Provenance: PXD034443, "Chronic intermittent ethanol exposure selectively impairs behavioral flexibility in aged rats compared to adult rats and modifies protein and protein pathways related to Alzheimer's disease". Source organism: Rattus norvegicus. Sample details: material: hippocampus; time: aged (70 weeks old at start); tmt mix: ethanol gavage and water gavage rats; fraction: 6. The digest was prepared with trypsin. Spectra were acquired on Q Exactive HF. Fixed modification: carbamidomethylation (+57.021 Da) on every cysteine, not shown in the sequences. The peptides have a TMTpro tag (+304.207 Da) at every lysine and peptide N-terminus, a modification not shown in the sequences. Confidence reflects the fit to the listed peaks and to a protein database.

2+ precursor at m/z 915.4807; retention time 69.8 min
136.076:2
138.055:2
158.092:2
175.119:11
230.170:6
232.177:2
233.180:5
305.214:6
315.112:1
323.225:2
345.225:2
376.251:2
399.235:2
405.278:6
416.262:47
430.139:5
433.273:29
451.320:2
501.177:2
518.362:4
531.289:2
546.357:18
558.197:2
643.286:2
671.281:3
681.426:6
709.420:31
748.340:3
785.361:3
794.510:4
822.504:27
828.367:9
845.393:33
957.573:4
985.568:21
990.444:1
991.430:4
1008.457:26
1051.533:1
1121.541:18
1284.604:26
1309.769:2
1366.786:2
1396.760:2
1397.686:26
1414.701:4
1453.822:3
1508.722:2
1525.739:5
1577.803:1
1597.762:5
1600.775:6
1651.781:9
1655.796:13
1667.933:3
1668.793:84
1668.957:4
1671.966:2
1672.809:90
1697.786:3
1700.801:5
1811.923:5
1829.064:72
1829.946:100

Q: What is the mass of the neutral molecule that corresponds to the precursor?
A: The calculation (m/z − 1.00728) × 2 returns 1828.947 Da.

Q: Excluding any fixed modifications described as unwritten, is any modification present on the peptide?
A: No, there is none to report.

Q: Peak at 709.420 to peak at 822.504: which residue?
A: Gap 113.084: leucine or isoleucine (L/I), residue mass 113.084.

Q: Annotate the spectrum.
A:
136.08  imm. Y
158.09  y1-NH3
175.12  y1
305.21  whole tag
315.11  internal PGC
345.23  y3
399.24  y4-NH3
405.28  a1
416.26  y4
430.14  internal PGCD
433.27  b1
501.18  internal PGCDA
518.36  a2
531.29  y5
546.36  b2
558.20  internal PGCDAG
681.43  a3
709.42  b3
748.34  y7
794.51  a4
822.50  b4
828.37  y8-NH3
845.39  y8
957.57  a5
985.57  b5
990.44  y9-H2O
991.43  y9-NH3
1008.46  y9
1121.54  y10
1284.60  y11
1397.69  y12
1414.70  b9
1525.74  b11-NH3
1829.95  parent

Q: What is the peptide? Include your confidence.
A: QLYIYPGCDAGIR
How sure: confident, 99%